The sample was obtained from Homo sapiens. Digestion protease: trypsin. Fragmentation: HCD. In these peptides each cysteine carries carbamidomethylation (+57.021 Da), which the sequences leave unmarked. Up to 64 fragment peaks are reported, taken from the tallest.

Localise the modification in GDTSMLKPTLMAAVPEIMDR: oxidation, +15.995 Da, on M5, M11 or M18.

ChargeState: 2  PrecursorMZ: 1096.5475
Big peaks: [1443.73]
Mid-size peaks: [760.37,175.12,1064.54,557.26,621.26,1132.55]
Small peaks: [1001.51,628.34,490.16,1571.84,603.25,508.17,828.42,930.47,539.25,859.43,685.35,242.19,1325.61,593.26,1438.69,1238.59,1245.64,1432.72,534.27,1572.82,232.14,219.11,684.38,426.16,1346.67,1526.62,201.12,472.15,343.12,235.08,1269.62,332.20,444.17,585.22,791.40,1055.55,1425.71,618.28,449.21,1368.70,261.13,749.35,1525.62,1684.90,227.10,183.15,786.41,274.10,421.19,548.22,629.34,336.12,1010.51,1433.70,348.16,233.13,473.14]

site: M5 | peptide: GDTSM[+15.9949]LKPTLMAAVPEIMDR. M5, not M11, is consistent with b6+ at 621.26, y10+ at 1132.55 and y13+ at 1443.73. The fragment evidence, b6+ at 621.26, y6+ at 760.37 and y13+ at 1443.73, agrees with M5 but not with M18.

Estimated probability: 0.99
Ion assignments: 175.12 = y1+, 227.10 = int PE, 233.13 = int M[+15.9949]L-CO, 235.08 = int SM[+15.9949], 242.19 = int LK, 261.13 = int M[+15.9949]L, 274.10 = b3+, 336.12 = int TSM[+15.9949], 343.12 = b4-H2O+, 348.16 = int SM[+15.9949]L, 421.19 = y3+, 444.17 = b5-CH4SO+, 449.21 = int TSM[+15.9949]L, 490.16 = b5-H2O+, 508.17 = b5+, 534.27 = y4+, 557.26 = b6-CH4SO+, 593.26 = a6+, 603.25 = b6-H2O+, 621.26 = b6+, 685.35 = b7-CH4SO+, 749.35 = b7+, 760.37 = y6+, 786.41 = y14++, 859.43 = y7+, 930.47 = y8+, 1001.51 = y9+, 1010.51 = y18++, 1064.54 = precursor-CH4SO++, 1132.55 = y10+, 1245.64 = y11+, 1346.67 = y12+, 1425.71 = y13-H2O+, 1432.72 = b14+, 1443.73 = y13+, 1571.84 = y14+, 1684.90 = y15+